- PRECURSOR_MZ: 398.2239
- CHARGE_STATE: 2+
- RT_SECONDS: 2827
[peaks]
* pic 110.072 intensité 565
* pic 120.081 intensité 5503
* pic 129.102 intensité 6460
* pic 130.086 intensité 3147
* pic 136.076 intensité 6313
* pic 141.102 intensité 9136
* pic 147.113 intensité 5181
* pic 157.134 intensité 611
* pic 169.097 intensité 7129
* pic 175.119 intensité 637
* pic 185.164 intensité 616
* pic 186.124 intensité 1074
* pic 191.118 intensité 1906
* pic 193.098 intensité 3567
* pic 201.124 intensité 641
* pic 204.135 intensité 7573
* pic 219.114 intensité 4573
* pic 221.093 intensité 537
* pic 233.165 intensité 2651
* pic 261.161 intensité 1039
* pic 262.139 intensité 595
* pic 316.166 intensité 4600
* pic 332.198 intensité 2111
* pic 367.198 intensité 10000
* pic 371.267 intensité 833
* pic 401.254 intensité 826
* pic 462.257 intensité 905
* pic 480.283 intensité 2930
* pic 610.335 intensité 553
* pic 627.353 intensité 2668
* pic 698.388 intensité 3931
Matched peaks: 147.113 (y1) | 204.135 (y2) | 367.198 (y3) | 480.283 (y4) | 627.353 (y5) | 698.388 (y6) | 169.097 (b2) | 316.166 (b3) | 129.102 (y1-H2O) | 130.086 (y1-NH3) | 186.124 (y2-H2O) | 141.102 (a2) | 191.118 (internal-AF-CO) | 193.098 (internal-YG-CO) | 219.114 (internal-AF) | 221.093 (internal-YG) | 233.165 (internal-FI-CO) | 261.161 (internal-FI) | 332.198 (internal-AFI) | 120.081 (immonium F) | 136.076 (immonium Y)
Peptide matches:
  PAFIYGK [very strong]
Formula: C40H58N8O9
Theoretical neutral mass: 794.4327 Da
Mass error: +0.7 ppm
Intensity explained: 93%
Bond coverage: 6 of 6
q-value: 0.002
From protein: NAD(P)-binding domain-containing protein (LOC101260462, A0A3Q7HTP1)
Observed mass: 794.433 Da

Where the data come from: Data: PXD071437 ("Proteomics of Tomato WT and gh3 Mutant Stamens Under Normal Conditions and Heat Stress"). The sample comes from Solanum lycopersicum. Sample conditions: strain: Micro-Tom; material: stamens from 10 mm floral buds. The digest was prepared with trypsin. Measurements were performed with Q Exactive as the instrument.